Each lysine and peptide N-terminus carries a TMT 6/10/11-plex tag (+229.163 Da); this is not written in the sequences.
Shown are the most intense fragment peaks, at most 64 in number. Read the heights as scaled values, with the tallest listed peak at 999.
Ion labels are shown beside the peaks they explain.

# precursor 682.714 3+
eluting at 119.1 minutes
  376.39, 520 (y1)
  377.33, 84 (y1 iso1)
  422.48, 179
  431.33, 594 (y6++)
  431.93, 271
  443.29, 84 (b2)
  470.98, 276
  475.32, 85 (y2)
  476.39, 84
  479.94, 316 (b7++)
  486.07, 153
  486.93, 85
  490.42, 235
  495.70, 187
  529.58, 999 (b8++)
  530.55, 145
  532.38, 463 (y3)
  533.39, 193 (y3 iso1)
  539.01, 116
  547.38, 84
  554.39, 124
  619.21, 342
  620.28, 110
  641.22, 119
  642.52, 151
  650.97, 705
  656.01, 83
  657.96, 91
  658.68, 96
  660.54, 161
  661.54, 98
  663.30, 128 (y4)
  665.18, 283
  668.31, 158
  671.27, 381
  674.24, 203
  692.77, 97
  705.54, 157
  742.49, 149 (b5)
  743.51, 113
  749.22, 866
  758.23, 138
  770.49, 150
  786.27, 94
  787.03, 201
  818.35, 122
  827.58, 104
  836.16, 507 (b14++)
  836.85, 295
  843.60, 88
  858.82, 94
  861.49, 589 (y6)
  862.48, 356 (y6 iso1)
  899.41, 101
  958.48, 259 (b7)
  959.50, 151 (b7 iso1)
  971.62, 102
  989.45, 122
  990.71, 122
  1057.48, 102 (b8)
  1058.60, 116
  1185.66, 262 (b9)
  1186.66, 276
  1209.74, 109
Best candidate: VNPTTSEVQPTMGVK
Estimated confidence: 99%
Modified residues: only the fixed ones; Molecular formula: C83[13C]8H154N20[15N]2O28S; Share of listed intensity explained: 41%; Backbone bonds with an ion: 9 of 14; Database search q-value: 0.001; Source protein: Mitochondrial brown fat uncoupling protein 1 (Ucp1, P12242); Position in protein: 2-16; Taxon: Mus musculus

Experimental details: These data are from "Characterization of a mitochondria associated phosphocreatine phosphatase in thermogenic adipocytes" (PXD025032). Species sampled: Mus musculus. Digestion protease: trypsin. Which instrument and fragmentation? Orbitrap Fusion Lumos and CID. Fragment m/z values are accurate only to about 0.5.